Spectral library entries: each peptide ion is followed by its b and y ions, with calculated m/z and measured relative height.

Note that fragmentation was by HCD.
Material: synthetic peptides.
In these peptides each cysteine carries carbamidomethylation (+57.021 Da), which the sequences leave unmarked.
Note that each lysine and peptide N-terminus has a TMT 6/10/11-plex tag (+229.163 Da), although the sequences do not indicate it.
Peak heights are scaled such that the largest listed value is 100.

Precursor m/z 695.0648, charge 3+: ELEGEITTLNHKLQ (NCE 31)
377.74 100 y4(2+)
434.76 80 y5(2+)
491.31 40 y6(2+)
541.83 40 y7(2+)
592.35 40 y8(2+)
601.34 20 b3
617.42 100 y3
648.90 20 y9(2+)
733.89 40 b11(2+)
754.48 60 y4
787.40 100 b5
868.52 60 y5
900.49 40 b6

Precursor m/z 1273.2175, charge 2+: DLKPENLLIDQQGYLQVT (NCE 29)
120.07 2 y1
345.20 16 b1
347.19 5 y3
458.28 4 b2
460.28 3 y4
623.34 1 y5
680.36 2 y6
747.97 15 b9(2+)
805.48 41 b10(2+)
808.42 4 y7
815.54 34 b3
869.51 14 b11(2+)
933.54 37 b12(2+)
936.48 7 y8
962.05 45 b13(2+)
1041.63 7 b5
1043.58 85 b14(2+)
1044.58 2 y16(2+)
1051.51 3 y9
1100.12 82 b15(2+)
1101.12 2 y17(2+)
1155.68 15 b6
1164.15 100 b16(2+)
1213.69 64 b17(2+)
1268.76 9 b7
1381.85 12 b8
1494.93 14 b9
1609.96 14 b10
1730.90 2 y15
1738.02 3 b11
1866.07 3 b12

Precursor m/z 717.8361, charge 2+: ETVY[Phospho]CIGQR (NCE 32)
175.12 100 y1
303.18 13 y2
359.21 65 b1
360.20 41 y3
460.26 24 b2
473.28 7 y4
559.33 23 b3
633.31 8 y5
802.36 23 b4
876.34 9 y6
962.39 24 b5
975.41 12 y7
1075.47 21 b6
1076.46 47 y8
1132.49 17 b7
1260.55 21 b8

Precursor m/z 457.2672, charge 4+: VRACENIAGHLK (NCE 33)
245.18 1 y2(2+)
313.71 16 y3(2+)
342.22 4 y4(2+)
358.71 1 b4(2+)
376.28 60 y1
377.74 4 y5(2+)
423.23 3 b5(2+)
446.57 10 b10(3+)
480.25 33 b6(2+)
484.26 2 b11(3+)
489.36 65 y2
491.31 2 y7(2+)
536.79 26 b7(2+)
555.83 2 y8(2+)
572.31 30 b8(2+)
600.82 100 b9(2+)
626.42 3 y3
669.35 8 b10(2+)
683.44 6 y4
754.48 2 y5
959.49 3 b6
1200.64 3 b9

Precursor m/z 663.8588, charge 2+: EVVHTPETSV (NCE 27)
205.12 3 y2
306.17 7 y3
359.21 3 b1
398.23 17 b5(2+)
435.21 2 y4
446.76 2 b6(2+)
458.28 6 b2
511.28 50 b7(2+)
532.26 100 y5
557.35 22 b3
561.80 48 b8(2+)
605.32 29 b9(2+)
633.31 23 y6
694.41 41 b4
770.37 5 y7
795.46 89 b5
1021.55 2 b7

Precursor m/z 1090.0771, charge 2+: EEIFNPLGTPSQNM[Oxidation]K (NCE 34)
359.21 24 b1
376.28 20 y1
488.26 73 b2
523.31 5 y2
601.34 62 b3
637.35 8 y3
659.36 3 y10(2+)
748.41 57 b4
765.41 4 y4
852.44 2 y5
862.45 100 b5
949.50 34 y6
959.50 10 b6
1050.55 7 y7
1072.59 20 b7
1107.57 14 y8
1129.61 11 b8
1220.65 2 y9
1230.66 14 b9
1317.70 13 y10
1431.75 3 y11
1578.81 1 y12

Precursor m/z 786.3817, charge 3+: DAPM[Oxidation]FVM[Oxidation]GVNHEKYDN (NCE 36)
133.06 2 y1
345.20 59 b1
411.15 2 y3
416.23 100 b2
513.29 9 b3
517.76 55 y6(2+)
574.78 27 y7(2+)
624.31 4 y8(2+)
652.83 21 y9(2+)
660.32 82 b4
726.34 9 y10(2+)
730.85 4 b11(2+)
768.41 54 y4
775.88 3 y11(2+)
807.39 59 b5
849.41 2 y12(2+)
897.45 49 y5
906.46 23 b6
1034.51 33 y6
1110.52 4 b8
1148.55 26 y7
1247.62 3 y8
1304.64 12 y9

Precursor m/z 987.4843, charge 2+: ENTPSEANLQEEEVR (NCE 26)
175.12 37 y1
274.19 53 y2
359.21 48 b1
403.23 20 y3
473.26 31 b2
532.27 27 y4
574.30 100 b3
661.32 8 y5
700.84 5 y12(2+)
751.36 2 y13(2+)
758.39 8 b5
789.37 10 y6
887.43 35 b6
902.46 10 y7
958.47 18 b7
1016.50 11 y8
1072.51 16 b8
1087.54 31 y9
1185.59 16 b9
1216.58 5 y10
1303.61 6 y11
1313.65 12 b10
1400.67 79 y12
1442.70 16 b11
1501.71 13 y13
1571.74 10 b12
1615.76 20 y14
1700.78 19 b13
1799.85 11 b14